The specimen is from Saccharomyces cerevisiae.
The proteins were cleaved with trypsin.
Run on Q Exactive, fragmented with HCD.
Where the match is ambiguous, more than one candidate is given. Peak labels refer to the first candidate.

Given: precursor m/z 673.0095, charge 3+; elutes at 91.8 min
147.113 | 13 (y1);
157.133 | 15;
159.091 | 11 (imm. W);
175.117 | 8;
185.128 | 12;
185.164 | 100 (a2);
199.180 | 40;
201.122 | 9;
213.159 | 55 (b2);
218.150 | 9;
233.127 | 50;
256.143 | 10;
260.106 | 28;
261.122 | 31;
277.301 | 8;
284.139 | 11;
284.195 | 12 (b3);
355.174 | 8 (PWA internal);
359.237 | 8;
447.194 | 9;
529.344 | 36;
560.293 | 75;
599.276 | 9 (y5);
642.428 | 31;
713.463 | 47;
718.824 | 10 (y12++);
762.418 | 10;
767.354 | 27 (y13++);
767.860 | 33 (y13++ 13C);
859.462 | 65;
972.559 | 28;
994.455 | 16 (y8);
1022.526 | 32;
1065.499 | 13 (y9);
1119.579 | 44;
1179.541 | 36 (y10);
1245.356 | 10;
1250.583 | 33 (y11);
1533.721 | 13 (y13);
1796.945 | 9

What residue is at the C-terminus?
It is lysine (K).

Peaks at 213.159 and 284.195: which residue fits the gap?
gap=71.036; residue=alanine (A); residue mass=71.037

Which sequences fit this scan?
#1 VIAISPWANATFFHEGEK (99%)